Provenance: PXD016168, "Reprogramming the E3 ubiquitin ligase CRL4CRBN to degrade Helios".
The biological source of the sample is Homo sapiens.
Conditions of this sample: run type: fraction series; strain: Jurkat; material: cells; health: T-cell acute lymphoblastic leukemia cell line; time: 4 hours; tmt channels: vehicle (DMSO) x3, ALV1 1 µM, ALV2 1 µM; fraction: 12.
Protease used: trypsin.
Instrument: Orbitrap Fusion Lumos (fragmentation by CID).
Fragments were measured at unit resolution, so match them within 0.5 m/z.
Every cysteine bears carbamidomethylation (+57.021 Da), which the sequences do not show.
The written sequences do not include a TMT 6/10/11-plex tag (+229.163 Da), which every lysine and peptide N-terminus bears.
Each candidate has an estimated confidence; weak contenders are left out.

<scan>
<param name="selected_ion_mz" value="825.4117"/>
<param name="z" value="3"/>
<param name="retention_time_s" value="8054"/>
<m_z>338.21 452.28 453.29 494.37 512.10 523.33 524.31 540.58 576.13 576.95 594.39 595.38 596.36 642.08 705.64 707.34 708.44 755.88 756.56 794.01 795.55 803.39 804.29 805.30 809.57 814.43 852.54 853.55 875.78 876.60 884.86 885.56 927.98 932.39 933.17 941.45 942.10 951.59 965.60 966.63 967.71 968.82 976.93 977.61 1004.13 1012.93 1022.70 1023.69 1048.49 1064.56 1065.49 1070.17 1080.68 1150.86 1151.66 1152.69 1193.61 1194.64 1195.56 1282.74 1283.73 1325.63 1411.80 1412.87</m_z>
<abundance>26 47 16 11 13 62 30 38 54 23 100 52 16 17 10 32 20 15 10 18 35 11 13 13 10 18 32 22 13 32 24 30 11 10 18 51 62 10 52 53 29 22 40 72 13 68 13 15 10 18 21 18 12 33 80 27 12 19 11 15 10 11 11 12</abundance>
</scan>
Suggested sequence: TYSTGLLGGAMENQDIAANYR (near certain)
Modified residues: only the fixed ones
Molecular formula: C103[13C]4H169N28[15N]O36S
Precursor mass error: +0.9 ppm
Backbone bonds with an ion: 13 of 20
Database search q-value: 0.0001
Protein match: DDB1- and CUL4-associated factor 1 (DCAF1, Q9Y4B6)
Measured neutral mass: 2473.213 Da
Stretches of unproven order: T1-Y2, S3-L6, G9-A10, N13-D15
Ions assigned:
338.21  y2
452.28  y3
453.29  y3 13C
494.37  b2
523.33  y4
524.31  y4 13C
576.13  b10 2+
594.39  y5
595.38  y5 13C
707.34  y6
852.54  b6
853.55  b6 13C
941.45  b16 2+
965.60  b7
976.93  b17 2+
1022.70  b8
1064.56  y9
1150.86  b20 2+
1193.61  y10